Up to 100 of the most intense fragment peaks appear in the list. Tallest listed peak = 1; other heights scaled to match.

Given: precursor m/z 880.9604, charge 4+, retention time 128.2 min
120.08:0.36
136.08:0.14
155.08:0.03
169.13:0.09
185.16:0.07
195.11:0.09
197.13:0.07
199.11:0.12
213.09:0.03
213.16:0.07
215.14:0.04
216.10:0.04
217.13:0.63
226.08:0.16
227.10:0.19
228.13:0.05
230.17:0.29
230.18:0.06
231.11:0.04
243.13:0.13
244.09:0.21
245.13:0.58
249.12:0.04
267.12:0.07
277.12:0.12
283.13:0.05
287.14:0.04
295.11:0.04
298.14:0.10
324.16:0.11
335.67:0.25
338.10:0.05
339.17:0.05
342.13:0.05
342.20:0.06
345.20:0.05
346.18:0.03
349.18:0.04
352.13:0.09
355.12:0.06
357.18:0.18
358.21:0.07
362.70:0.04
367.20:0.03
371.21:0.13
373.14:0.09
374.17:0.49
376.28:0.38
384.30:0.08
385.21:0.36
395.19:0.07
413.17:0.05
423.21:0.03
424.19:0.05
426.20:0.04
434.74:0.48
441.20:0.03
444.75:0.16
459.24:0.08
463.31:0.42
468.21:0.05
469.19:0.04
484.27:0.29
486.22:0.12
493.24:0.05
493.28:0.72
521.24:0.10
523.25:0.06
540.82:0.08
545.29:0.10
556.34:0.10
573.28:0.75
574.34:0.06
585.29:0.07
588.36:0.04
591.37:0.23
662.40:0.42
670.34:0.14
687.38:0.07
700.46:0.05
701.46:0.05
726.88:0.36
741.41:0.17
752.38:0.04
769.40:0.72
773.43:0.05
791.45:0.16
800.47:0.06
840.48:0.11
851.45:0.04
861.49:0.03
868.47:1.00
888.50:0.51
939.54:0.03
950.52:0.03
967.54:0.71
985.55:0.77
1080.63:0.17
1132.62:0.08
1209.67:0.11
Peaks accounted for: b6 868.47, y7 985.55, b3 573.28, b5 769.40, y7++ 493.28, b7 967.54, PF-CO internal 217.13, PF internal 245.13, y6 888.50, PFE internal 374.17, y4 662.40, y2 463.31, y1 376.28, immonium F 120.08, cleaved tag 230.17, y7-H2O++ 484.27, y3 591.37, EN internal 244.09, PE internal 227.10, LEN internal 357.18, a5 741.41, b8 1080.63, y6++ 444.75, EN-H2O internal 226.08, y5 791.45, b4 670.34, immonium Y 136.08, LE internal 243.13, PE-CO internal 199.11, LENE internal 486.22, FE internal 277.12, b9 1209.67, a6 840.48, PPE internal 324.16, PFEF internal 521.24, PEA internal 298.14, a3 545.29, ENE internal 373.14, MYG internal 352.13, PP internal 195.11, PV-CO internal 169.13, b2 459.24, y8 1132.62, VL internal 213.16, VL-CO internal 185.16, MY-CO internal 267.12, PPEA internal 395.19, PV internal 197.13, PPEAQ internal 523.25, ENE-H2O internal 355.12, y3-NH3 574.34, VLE internal 342.20, b1 345.20, FEF internal 424.19, LEN-H2O internal 339.17, y5-H2O 773.43, LE-CO internal 215.14, MY internal 295.11, b5-NH3 752.38, QS internal 216.10, PEAQ internal 426.20, FE-CO internal 249.12, b6-NH3 851.45, a7 939.54, b7-NH3 950.52
Ranking:
1. [TMT6plex]-DNNPVVVLENELMYGVPFEFPPEAQSK[TMT6plex], probability 99%
Molecular formula: C155[13C]8H248N34[15N]2O48S; Calculated mass: 3519.8002 Da; Matched intensity: 82%; Bonds covered: 17 of 26; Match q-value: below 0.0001; Protein: Pyruvate dehydrogenase E1 component subunit beta, mitochondrial (PDHB, P11177); Organism: Homo sapiens

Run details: The sample comes from Homo sapiens. Conditions of this sample: run type: fraction series; material: cells; fraction: 4. Digestion: trypsin. Setup: Q Exactive HF, HCD.